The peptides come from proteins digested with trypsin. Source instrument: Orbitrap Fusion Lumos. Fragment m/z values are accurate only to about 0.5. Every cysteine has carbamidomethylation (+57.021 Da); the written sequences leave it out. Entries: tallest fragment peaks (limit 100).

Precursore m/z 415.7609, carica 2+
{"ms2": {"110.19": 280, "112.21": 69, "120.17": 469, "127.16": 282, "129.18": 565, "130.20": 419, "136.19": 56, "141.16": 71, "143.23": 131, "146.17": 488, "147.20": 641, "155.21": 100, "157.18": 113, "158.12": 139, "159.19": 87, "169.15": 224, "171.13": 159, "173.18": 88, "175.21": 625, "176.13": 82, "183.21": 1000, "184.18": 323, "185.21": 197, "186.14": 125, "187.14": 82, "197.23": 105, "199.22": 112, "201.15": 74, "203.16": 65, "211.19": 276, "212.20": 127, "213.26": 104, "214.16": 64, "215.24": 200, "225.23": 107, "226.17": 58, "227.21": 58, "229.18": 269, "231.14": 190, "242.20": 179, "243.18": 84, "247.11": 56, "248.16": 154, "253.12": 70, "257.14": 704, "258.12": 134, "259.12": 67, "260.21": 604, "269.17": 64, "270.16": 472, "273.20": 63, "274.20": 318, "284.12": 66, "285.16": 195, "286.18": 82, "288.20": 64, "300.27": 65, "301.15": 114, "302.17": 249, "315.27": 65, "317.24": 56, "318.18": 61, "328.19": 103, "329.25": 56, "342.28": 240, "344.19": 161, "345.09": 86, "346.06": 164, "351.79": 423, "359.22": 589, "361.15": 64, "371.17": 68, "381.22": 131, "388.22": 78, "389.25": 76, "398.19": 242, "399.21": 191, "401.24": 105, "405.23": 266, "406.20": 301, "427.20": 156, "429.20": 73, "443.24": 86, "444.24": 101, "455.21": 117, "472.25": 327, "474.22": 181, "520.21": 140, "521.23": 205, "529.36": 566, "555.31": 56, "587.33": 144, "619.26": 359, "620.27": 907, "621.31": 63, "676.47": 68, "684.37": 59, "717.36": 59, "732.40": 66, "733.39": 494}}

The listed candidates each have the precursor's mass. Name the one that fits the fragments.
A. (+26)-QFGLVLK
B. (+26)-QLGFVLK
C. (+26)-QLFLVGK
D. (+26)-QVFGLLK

The answer is A. Ion types: b and y; matched: 9 for A, 7 for B, 4 for C and 7 for D.

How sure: probable
Matched peaks: immonium F 120.17 | a1 127.16 | y1-H2O 129.18 | y1 147.20 | b1 155.21 | y2-H2O 242.20 | y2 260.21 | a2 274.20 | b2-H2O 284.12 | b2-NH3 285.16 | b2 302.17 | y3-NH3 or b3-NH3 342.28 | y3 359.22 | b4-NH3 455.21 | y4 or b4 472.25 | y5 529.36 | y6 676.47 | b6 684.37